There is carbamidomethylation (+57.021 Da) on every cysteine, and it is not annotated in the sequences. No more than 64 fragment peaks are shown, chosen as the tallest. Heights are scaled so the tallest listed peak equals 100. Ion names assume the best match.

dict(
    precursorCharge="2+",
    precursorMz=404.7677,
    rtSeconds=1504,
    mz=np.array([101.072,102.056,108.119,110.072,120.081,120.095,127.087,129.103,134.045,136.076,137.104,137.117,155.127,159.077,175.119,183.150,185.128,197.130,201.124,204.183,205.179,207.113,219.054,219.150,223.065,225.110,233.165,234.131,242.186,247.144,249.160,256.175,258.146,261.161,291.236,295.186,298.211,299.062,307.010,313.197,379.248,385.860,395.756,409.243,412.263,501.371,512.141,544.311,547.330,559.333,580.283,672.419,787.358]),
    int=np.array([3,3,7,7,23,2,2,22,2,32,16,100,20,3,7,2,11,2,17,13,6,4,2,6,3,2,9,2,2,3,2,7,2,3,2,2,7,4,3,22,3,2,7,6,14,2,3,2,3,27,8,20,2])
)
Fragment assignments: imm. F = 120.081, y1-H2O+ = 137.117, y1+ = 155.127, y2+ = 256.175, internal-VGT = 258.146, y3-H2O+ = 295.186, y3+ = 313.197, y4+ = 412.263, y5+ = 559.333, y6+ = 672.419
Assignment: K[+8.0142]IFVGTK[+8.0142]
Probability: 0.99
Close rivals: none in contention
Chemical formula: C26[13C]12H65N5[15N]4O9; Calculated mass: 807.5189 Da; Precursor error: +2.4 ppm; Intensity explained: 49%; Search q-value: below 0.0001; From protein: Small ribosomal subunit protein eS4, X isoform (RPS4X, P62701); Protein positions: 128-134; Order taken from the database: none

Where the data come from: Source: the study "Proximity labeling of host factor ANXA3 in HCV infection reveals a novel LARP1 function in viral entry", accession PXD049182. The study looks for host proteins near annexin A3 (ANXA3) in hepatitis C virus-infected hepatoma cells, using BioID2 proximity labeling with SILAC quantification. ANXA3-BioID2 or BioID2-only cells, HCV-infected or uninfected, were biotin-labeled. The sample: organism: Homo sapiens; hepatitis C virus; strain: Huh7.5; material: cell lysate streptavidin pull-down; extract: biotinylated proteins, streptavidin enrichment, in-gel trypsin digest. Digestion enzyme: trypsin. Measured on Q Exactive (HCD).